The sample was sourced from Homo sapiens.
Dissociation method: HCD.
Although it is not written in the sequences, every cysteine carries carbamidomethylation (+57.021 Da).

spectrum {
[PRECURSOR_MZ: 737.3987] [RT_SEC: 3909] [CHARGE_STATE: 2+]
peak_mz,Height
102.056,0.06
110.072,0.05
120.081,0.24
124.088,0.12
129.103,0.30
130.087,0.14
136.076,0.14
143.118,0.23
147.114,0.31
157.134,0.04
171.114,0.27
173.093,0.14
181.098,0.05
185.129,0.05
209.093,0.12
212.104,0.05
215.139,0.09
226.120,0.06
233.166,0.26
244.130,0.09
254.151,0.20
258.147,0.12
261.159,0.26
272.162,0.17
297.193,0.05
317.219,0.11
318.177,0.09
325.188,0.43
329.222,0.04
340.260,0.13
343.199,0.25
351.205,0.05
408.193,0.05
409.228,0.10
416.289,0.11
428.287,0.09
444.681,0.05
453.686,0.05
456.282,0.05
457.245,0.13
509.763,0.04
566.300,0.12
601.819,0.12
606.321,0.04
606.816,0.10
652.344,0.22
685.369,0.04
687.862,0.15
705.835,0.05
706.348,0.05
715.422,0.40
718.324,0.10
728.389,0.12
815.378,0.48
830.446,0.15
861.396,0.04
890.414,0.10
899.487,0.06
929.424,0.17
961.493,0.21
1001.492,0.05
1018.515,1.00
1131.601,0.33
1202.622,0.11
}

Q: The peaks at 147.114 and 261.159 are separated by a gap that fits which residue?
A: That is a gap of 114.045, so it matches asparagine (N) (residue mass 114.043).

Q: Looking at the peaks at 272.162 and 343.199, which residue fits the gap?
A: That is a gap of 71.037, so it matches alanine (A) (residue mass 71.037).

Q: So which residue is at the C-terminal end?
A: Lysine, symbol K.

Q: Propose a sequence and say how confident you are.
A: VATAIGMDQRIGNK (99%)

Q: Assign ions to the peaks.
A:
147.11	y1
261.16	y2
318.18	y3
715.42	y6
830.45	y7
961.49	y8
1018.52	y9
509.76	y9^2
1131.60	y10
566.30	y10^2
1202.62	y11
601.82	y11^2
652.34	y12^2
687.86	y13^2
171.11	b2
272.16	b3
343.20	b4
456.28	b5
129.10	y1-H2O
130.09	y1-NH3
244.13	y2-NH3
1001.49	y9-NH3
254.15	b3-H2O
325.19	b4-H2O
143.12	a2
428.29	a5
728.39	p-H2O^2
157.13	int AI-CO
173.09	int AT
185.13	int AI